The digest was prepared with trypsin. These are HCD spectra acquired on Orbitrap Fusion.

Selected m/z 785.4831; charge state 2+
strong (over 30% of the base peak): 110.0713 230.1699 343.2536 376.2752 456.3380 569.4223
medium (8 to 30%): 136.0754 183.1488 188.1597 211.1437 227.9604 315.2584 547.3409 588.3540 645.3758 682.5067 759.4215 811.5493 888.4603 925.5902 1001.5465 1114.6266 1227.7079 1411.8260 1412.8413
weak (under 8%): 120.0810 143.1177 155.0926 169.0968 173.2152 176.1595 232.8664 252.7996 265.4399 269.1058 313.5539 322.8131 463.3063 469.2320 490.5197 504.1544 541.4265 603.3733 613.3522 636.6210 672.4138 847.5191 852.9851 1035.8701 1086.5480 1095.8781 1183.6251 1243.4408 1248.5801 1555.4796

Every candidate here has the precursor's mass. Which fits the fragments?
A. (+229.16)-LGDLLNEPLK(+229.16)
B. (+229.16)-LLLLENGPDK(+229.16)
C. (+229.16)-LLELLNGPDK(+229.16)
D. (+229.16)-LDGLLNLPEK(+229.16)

B - (+229.16)-LLLLENGPDK(+229.16). Matched b and y ion counts: 3 for A, 14 for B, 10 for C and 3 for D.

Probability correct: 0.99
Identified fragments:
230.1699,whole tag
376.2752,y1
456.3380,b2
569.4223,b3
343.2536,b1
315.2584,a1
645.3758,y4
811.5493,b5
682.5067,b4
759.4215,y5
888.4603,y6
1001.5465,y7
925.5902,b6
1227.7079,y9
588.3540,y3
1114.6266,y8
541.4265,a3